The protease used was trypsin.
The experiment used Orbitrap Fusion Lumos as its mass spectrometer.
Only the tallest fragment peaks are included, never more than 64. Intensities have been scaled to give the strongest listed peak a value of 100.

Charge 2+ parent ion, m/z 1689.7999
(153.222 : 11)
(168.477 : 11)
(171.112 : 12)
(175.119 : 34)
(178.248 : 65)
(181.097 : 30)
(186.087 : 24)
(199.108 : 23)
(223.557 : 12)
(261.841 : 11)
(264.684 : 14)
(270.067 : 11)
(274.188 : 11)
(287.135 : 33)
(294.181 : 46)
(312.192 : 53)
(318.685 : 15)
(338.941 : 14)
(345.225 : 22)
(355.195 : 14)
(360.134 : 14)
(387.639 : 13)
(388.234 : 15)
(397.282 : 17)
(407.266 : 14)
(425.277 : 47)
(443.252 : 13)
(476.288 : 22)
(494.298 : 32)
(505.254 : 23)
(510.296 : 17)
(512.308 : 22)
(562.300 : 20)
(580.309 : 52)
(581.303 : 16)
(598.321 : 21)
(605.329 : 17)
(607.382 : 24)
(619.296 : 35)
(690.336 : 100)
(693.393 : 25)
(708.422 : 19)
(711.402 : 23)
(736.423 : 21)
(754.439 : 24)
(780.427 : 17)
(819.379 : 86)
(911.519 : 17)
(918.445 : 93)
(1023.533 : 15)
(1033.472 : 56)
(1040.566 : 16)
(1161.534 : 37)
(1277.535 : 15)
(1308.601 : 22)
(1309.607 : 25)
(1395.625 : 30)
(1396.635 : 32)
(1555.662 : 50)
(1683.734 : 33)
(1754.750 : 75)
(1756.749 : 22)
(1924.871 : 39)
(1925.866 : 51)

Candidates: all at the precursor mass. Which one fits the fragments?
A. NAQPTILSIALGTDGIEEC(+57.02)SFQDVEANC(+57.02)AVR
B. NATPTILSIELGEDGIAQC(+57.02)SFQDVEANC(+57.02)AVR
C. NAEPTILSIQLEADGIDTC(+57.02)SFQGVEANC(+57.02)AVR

Candidate B. Matched b and y ions stand at 14 for A, 22 for B and 9 for C.

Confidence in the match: 99%
Peak assignments:
m/z 171.112: internal LG
m/z 175.119: y_1
m/z 181.097: internal TP-18
m/z 186.087: b_2
m/z 199.108: internal TP
m/z 274.188: y_2
m/z 287.135: b_3
m/z 294.181: internal PTI-18
m/z 312.192: internal PTI
m/z 345.225: y_3
m/z 360.134: internal AQC(+57.02)
m/z 425.277: internal PTIL
m/z 443.252: internal LSIE
m/z 505.254: y_4
m/z 512.308: internal PTILS
m/z 580.309: b_6-18
m/z 598.321: b_6
m/z 619.296: y_5
m/z 690.336: y_6
m/z 693.393: b_7-18
m/z 711.402: b_7
m/z 780.427: b_8-18
m/z 819.379: y_7
m/z 911.519: b_9
m/z 918.445: y_8
m/z 1023.533: b_10-17
m/z 1033.472: y_9
m/z 1040.566: b_10
m/z 1161.534: y_10
m/z 1308.601: y_11
m/z 1309.607: y_11 13C
m/z 1395.625: y_12
m/z 1396.635: y_12 13C
m/z 1555.662: y_13
m/z 1683.734: y_14
m/z 1754.750: y_15
m/z 1924.871: y_17
m/z 1925.866: y_17 13C